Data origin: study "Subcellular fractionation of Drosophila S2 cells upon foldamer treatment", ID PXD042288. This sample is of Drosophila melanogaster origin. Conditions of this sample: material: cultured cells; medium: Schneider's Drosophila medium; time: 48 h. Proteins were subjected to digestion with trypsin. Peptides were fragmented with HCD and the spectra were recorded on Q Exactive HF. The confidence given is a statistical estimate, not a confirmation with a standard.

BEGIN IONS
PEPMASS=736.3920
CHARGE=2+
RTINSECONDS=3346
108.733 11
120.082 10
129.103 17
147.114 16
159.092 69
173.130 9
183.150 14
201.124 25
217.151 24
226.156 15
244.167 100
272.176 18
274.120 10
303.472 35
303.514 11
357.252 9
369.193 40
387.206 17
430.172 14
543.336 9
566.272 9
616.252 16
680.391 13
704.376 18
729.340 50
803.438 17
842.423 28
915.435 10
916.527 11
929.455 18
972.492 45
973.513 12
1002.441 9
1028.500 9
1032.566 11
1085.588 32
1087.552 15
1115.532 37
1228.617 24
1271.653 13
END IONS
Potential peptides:
#1 LSWIYEHWIPK - confident
Modifications: none
Formula: C74H102N16O16
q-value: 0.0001
Protein match: UDP-glucose 6-dehydrogenase (sgl, O02373)
Protein's organism: Drosophila melanogaster
Precursor neutral mass: 1470.769 Da
Explained peaks: 147.114 y1, 244.167 y2, 357.252 y3, 543.336 y4, 680.391 y5, 972.492 y7, 1085.588 y8, 1271.653 y9, 201.124 b2, 387.206 b3, 929.455 b7, 1115.532 b8, 1228.617 b9, 129.103 y1-18, 226.156 y2-18, 369.193 b3-18, 173.130 a2, 274.120 SW internal, 430.172 YEH internal, 566.272 EHWI internal, 616.252 YEHW internal, 159.092 imm. W